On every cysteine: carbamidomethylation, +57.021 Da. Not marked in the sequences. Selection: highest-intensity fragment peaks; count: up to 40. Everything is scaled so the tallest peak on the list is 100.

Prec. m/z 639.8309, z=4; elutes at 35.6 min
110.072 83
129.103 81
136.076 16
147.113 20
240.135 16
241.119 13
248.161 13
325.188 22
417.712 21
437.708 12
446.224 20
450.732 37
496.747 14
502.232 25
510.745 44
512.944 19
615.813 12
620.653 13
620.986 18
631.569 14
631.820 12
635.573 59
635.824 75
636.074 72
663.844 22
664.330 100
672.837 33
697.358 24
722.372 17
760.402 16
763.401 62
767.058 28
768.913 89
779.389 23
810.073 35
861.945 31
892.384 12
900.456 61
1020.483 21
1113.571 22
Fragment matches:
110.072: imm. H
129.103: y1-H2O+
136.076: imm. Y
147.113: y1+
240.135: b2-H2O+
241.119: b2-NH3+
248.161: y2+
325.188: int. PLN
417.712: b6++
437.708: b7-NH3++
446.224: b7++
450.732: y8++
502.232: b8-NH3++
510.745: b8++
512.944: y14+++
615.813: b10++
620.653: y17+++
620.986: y17+++ isotope
635.573: precursor-NH3++++
635.824: precursor-NH3++++ isotope
636.074: precursor-NH3++++ 2nd isotope
663.844: y12++
664.330: y6+
672.837: b11++
697.358: b5+
722.372: b12++
760.402: y14-NH3++
763.401: y7+
767.058: y20+++
768.913: y14++
779.389: b13++
810.073: y21+++
861.945: y16++
900.456: y8+
1020.483: b8+
1113.571: y10+
Peptide call: KELYYHGEPLNVNVHVTNNSTK
Reliability: confident
Modified residues: none
Molecular formula: C113H174N32O36
Error: +6.9 ppm
Backbone bonds with an ion: 15 of 21
From protein: Beta-arrestin-2 (ARRB2, P32121)
Position in protein: 206-227
Order not shown by the fragments: L3-Y5, P9-L10, T17-S20

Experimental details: The analysed material came from Homo sapiens. Tandem mass spectra were obtained by HCD.